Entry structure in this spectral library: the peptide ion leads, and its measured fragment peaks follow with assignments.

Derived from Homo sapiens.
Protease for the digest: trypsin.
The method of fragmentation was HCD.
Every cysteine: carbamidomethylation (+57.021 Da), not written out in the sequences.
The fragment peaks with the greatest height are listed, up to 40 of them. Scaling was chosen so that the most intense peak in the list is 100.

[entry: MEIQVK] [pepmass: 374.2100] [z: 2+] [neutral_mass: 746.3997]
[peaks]
120.082 -- 5
129.104 -- 11 y_1-H2O
130.088 -- 6 y_1-NH3
147.114 -- 9 y_1
157.085 -- 3
170.065 -- 3
175.121 -- 1
188.076 -- 12
197.129 -- 2
199.183 -- 2
215.141 -- 2
225.125 -- 5
228.172 -- 1 y_2-H2O
233.097 -- 23 a_2
242.152 -- 14
246.183 -- 18 y_2
261.093 -- 14 b_2
270.978 -- 10
284.012 -- 5
285.012 -- 24
287.010 -- 82
300.065 -- 2
301.062 -- 6
303.022 -- 2
305.021 -- 10
341.222 -- 2 int IQV
350.209 -- 9
353.185 -- 10 int EIQ-H2O
355.073 -- 22
356.235 -- 6 y_3-H2O
357.071 -- 100
357.214 -- 10 y_3-NH3
359.068 -- 2
371.196 -- 12 int EIQ
454.230 -- 2
487.328 -- 40 y_4
519.292 -- 3
598.361 -- 11 y_5-H2O
616.372 -- 49 y_5
626.354 -- 3
END
P(correct): 95%

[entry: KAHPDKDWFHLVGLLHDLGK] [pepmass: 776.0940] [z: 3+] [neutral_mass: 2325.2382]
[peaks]
110.072 -- 91 imm H
129.103 -- 50 y_1-H2O
143.083 -- 22
200.141 -- 20 b_2
204.136 -- 37 y_2
209.105 -- 52 int AH
214.120 -- 29
253.094 -- 18 int HD
317.221 -- 47 y_3
319.190 -- 50 b_3-H2O
337.200 -- 95 b_3
432.249 -- 31 y_4
569.308 -- 38 y_5
601.363 -- 28 y_11^2
617.810 -- 21
631.811 -- 53 b_10^2
670.689 -- 24
671.021 -- 47
674.356 -- 25
674.858 -- 29
682.394 -- 22 y_6
688.353 -- 66 b_11^2
709.717 -- 26 y_18^3
710.049 -- 39 y_18^3 iso1
733.730 -- 19
737.887 -- 29 b_12^2
738.390 -- 36 b_12^2 iso1
770.419 -- 27 parent-NH3^3
772.416 -- 21
823.448 -- 23
852.500 -- 82 y_8
879.985 -- 19
926.420 -- 32
951.570 -- 94 y_9
995.538 -- 66 y_17^2
996.040 -- 100 y_17^2 iso1
1006.030 -- 23
1039.508 -- 25
1064.659 -- 48 y_10
1126.563 -- 19
END
P(correct): 99%

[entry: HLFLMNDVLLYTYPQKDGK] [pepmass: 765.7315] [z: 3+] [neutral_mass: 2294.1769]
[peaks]
102.055 -- 15
110.071 -- 47 imm H
120.081 -- 29 imm F
129.102 -- 17 y_1-H2O
136.075 -- 88 imm Y
159.091 -- 23
204.134 -- 23 y_2
223.155 -- 38 a_2
226.117 -- 15 int PQ
229.117 -- 17
251.149 -- 58 b_2
354.212 -- 17 int PQK
380.207 -- 13 b_3-H2O
398.218 -- 14 b_3
436.209 -- 18 b_7^2
475.204 -- 14
485.744 -- 13 b_8^2
511.301 -- 18 b_4
625.284 -- 15
629.310 -- 20
642.340 -- 15 b_5
672.366 -- 100 y_6
687.269 -- 19
772.352 -- 26
776.376 -- 37
835.430 -- 33 y_7
850.332 -- 37
871.412 -- 66 b_7
928.440 -- 18
932.478 -- 27
936.472 -- 54 y_8
949.396 -- 43
970.479 -- 64 b_8
1023.528 -- 17
1048.471 -- 19
1083.562 -- 56 b_9
1099.538 -- 57 y_9
1196.646 -- 24 b_10
1212.622 -- 31 y_10
1325.707 -- 17 y_11
END
P(correct): 99%